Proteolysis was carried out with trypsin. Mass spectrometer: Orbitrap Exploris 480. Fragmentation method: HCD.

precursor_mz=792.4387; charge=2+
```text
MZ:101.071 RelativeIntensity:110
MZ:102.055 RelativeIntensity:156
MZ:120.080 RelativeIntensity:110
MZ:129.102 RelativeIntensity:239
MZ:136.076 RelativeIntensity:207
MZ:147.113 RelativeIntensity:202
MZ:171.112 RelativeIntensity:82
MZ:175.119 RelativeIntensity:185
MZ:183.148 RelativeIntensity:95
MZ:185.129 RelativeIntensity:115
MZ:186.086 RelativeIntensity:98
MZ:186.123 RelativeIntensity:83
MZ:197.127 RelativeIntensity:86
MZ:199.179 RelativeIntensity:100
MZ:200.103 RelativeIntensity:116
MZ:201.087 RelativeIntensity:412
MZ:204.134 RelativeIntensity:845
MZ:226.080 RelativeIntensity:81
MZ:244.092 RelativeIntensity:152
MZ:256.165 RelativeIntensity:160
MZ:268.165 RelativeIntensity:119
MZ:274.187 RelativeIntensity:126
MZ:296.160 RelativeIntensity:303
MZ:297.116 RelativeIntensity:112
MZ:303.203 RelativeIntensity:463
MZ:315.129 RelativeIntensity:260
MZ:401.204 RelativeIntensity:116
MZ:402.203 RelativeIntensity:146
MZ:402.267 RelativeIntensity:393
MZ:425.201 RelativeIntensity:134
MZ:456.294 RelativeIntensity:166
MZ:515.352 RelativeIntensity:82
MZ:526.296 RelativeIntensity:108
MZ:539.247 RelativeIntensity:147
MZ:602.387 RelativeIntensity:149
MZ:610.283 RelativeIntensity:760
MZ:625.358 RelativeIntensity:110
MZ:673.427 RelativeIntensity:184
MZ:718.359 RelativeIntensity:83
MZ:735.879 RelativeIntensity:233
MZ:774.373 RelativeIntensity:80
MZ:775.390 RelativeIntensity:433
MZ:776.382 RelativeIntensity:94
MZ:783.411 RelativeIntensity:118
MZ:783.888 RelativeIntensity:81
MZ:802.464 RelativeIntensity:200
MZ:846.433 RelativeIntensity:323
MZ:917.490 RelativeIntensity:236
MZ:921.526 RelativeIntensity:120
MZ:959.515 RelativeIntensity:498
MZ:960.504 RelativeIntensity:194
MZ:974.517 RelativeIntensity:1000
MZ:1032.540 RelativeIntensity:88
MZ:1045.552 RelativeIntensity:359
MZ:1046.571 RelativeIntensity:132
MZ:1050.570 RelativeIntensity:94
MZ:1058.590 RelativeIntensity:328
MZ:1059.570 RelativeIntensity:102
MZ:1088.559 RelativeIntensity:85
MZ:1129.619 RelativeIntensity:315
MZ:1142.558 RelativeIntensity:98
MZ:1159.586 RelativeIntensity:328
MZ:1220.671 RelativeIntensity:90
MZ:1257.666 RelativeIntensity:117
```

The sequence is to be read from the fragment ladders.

The precursor appears at m/z 792.4387 with charge 2+; its neutral mass is 1582.863 Da.

For the y series, read from the C-terminus and start from water plus a proton (19.018):
y1 175.119: +156.101 = R
y2 274.187: +99.068 = V
y 718.359: +444.172 = a gap that this step does not resolve
y 775.390: +57.031 = G
y 846.433: +71.043 = A
y 959.515: +113.082 = L/I
y 1058.590: +99.075 = V
y 1129.619: +71.029 = A
y 1257.666: +128.047 = Q
Beyond the last y ion, up to the whole peptide (MH+): 326.20 = a gap that this step does not resolve

The b ladder begins at 1.007 (a proton) and is read from the N-terminus:
b2 185.129: +184.122 = a gap consistent with A + L/I
b3 256.165: +71.036 = A
b 526.296: +270.131 = a gap consistent with N + R
b 625.358: +99.062 = V

b 256.165 plus y 1257.666 differs from the neutral mass plus two protons by 71.05 = A

What the steps support is <gap 184.122>AAQAVLAG<gap 444.172>VR; they leave the rest open. Read L as L or I.

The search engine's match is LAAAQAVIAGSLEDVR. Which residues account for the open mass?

- LA: calculated 184.121, observed 184.122
- SLED: calculated 444.186, observed 444.172
Calculated mass 1582.868 Da; observed 1582.863 Da.

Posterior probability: 99%
Identified fragments:
| m/z | ion |
|---|---|
| 101.07 | immonium Q |
| 102.06 | immonium E |
| 175.12 | y1 |
| 185.13 | b2 |
| 256.17 | b3 |
| 274.19 | y2 |
| 526.30 | b6 |
| 625.36 | b7 |
| 718.36 | y6 |
| 775.39 | y7 |
| 846.43 | y8 |
| 959.52 | y9 |
| 1058.59 | y10 |
| 1129.62 | y11 |
| 1257.67 | y12 |